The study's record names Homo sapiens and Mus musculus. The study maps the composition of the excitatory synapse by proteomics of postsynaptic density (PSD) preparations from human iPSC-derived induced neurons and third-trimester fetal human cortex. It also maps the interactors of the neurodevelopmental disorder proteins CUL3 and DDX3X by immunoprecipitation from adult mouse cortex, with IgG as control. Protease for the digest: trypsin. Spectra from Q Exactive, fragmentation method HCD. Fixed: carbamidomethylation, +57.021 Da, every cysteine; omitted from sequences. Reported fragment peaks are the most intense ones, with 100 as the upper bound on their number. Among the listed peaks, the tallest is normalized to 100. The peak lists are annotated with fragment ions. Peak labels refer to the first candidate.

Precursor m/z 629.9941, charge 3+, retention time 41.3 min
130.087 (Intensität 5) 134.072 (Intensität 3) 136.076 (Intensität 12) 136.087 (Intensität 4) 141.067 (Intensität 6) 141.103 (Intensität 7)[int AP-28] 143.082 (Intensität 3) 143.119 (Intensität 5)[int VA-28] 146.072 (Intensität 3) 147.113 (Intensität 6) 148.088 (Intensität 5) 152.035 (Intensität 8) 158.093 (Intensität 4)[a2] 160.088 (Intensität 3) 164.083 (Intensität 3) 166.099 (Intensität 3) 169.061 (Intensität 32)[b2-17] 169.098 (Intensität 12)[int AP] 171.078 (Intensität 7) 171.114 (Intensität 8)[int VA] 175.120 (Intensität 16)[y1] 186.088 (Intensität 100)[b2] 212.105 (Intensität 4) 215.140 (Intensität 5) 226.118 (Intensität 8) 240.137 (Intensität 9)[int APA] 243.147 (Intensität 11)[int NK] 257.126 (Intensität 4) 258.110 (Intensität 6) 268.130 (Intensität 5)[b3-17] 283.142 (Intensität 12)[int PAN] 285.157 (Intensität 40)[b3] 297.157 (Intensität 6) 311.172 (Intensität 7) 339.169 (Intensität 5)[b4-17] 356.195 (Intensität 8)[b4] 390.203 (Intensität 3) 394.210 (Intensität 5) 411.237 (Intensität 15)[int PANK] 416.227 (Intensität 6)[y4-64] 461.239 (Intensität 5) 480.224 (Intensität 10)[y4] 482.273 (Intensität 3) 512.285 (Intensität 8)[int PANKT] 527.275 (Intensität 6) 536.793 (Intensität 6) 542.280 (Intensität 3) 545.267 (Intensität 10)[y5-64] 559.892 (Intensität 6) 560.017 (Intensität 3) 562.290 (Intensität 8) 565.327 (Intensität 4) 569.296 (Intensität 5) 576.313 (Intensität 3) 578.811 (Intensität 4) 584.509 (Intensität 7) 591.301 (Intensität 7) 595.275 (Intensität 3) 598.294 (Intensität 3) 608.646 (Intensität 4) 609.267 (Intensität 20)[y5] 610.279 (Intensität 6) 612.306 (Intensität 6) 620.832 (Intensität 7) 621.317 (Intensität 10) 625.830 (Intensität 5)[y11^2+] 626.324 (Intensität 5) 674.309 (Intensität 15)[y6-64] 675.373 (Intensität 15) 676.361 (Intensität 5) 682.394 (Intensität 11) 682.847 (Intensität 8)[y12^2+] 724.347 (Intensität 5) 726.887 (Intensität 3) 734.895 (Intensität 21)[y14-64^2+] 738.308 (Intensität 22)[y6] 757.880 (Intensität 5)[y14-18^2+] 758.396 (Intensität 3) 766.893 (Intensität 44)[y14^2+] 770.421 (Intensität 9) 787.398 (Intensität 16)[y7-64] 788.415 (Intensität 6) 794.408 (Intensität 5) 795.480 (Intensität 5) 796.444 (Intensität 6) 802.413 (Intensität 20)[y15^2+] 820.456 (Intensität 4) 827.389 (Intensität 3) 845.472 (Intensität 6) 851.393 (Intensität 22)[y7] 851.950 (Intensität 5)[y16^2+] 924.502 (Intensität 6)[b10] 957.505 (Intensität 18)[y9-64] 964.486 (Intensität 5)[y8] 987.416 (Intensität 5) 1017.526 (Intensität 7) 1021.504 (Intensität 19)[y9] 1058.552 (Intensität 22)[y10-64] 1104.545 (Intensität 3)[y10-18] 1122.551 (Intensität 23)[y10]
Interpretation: GQVAPANKTGILEESM[Oxidation]AR
Confidence in the match: 0.99
Modified residues: oxidation on M16 | Matched intensity: 65% | Backbone bonds with an ion: 13 of 17 | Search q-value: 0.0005 | Source protein: Synaptopodin (Synpo, Q8CC35) | Residues: 587-604 | Species: Mus musculus | Observed mass: 1886.960 Da